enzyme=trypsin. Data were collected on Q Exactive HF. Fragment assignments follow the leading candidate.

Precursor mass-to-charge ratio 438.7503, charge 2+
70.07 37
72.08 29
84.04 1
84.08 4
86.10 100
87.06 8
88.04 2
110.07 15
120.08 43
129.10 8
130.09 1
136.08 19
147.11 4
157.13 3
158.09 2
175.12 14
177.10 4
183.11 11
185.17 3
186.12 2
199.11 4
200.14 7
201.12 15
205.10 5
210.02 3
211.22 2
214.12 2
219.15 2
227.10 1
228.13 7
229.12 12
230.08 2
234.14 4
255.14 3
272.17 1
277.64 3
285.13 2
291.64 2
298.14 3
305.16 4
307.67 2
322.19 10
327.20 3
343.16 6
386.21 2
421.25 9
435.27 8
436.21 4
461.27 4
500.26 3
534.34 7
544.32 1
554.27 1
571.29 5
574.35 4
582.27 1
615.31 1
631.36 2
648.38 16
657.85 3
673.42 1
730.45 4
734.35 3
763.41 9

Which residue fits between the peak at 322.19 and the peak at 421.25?
That is a gap of 99.06, so it matches valine (V) (residue mass 99.07).

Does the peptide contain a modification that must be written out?
No.

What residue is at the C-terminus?
Arginine, R.

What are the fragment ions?
175.12 = y1 | 322.19 = y2 | 421.25 = y3 | 534.34 = y4 | 648.38 = y5 | 763.41 = y6 | 229.12 = b2 | 343.16 = b3 | 158.09 = y1-NH3 | 305.16 = y2-NH3 | 631.36 = y5-NH3 | 201.12 = a2 | 200.14 = internal NI-CO | 228.13 = internal NI | 230.08 = internal DN | 327.20 = internal NIV | 72.08 = immonium V | 86.10 = immonium L/I | 87.06 = immonium N | 88.04 = immonium D | 120.08 = immonium F

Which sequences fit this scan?
LDNIVFR, very likely, 85%

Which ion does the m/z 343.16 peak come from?
The peak at m/z 343.16 is the ion b3, which here means the first 3 residues (LDN), charge 1+.

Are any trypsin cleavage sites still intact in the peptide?
No missed sites.

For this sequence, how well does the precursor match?
The m/z should be 438.7505 in theory, so the error is -0.5 ppm.

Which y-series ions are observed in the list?
y1, y2, y3, y4, y5 and y6.